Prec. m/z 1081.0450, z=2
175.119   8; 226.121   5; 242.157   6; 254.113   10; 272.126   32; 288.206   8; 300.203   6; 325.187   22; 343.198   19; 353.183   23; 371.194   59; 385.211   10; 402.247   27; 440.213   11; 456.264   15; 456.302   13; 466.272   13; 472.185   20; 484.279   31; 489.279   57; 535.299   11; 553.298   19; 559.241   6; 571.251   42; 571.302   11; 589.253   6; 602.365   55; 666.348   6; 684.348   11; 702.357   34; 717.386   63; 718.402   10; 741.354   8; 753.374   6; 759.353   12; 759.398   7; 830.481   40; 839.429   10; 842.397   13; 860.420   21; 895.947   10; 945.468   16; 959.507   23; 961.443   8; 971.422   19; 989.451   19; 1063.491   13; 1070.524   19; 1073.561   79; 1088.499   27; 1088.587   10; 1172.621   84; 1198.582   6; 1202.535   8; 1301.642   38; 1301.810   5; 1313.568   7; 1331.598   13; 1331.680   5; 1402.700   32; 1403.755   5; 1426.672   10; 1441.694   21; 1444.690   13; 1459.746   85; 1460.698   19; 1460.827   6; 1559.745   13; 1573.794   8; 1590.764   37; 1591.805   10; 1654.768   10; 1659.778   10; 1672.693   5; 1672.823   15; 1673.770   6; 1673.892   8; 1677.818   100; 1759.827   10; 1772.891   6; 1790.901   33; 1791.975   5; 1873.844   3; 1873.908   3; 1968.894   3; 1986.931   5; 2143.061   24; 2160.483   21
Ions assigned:
  175.12 y1 +R
  288.21 y2 +I
  402.25 y3 +N
  489.28 y4 +S
  602.37 y5 +L
  717.39 y6 +D
  830.48 y7 +L
  959.51 y8 +E
  1073.56 y9 +N
  1172.62 y10 +V
  1402.70 y12 +TE
  1459.75 y13 +G
  1590.76 y14 +M
  1677.82 y15 +S
  1790.90 y16 +I
  895.95 y16 2+
  945.47 y17 2+ +V
  272.13 b3 +EAA
  371.19 b4 +V
  484.28 b5 +I
  571.30 b6 +S
  702.36 b7 +M
  860.42 b9 +GT
  989.45 b10 +E
  1331.60 b13 +VNE
  1444.69 b14 +L
  1559.75 b15 +D
  1672.82 b16 +L
  1759.83 b17 +S
  1873.91 b18 +N
  1986.93 b19 +I
  1659.78 y15-H2O
  1772.89 y16-H2O
  254.11 b3-H2O
  353.18 b4-H2O
  466.27 b5-H2O
  553.30 b6-H2O
  684.35 b7-H2O
  741.35 b8-H2O
  842.40 b9-H2O
  1070.52 b11-H2O
  1426.67 b14-H2O
  1654.77 b16-H2O
  343.20 a4
Match: EAAVISMGTEVNELDLSNIR (prob. 0.99)
Modified residues: none; Error: +1.0 ppm; Bond coverage: 17 of 19; Neutral mass: 2160.075 Da; Residues the ladder does not order: E1-A3

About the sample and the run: Sample details: organism: Hordeum vulgare; material: seed embryo; extract: phosphopeptide enrichment (HAMMOC). The digestion used trypsin. MS instrument: TripleTOF 5600.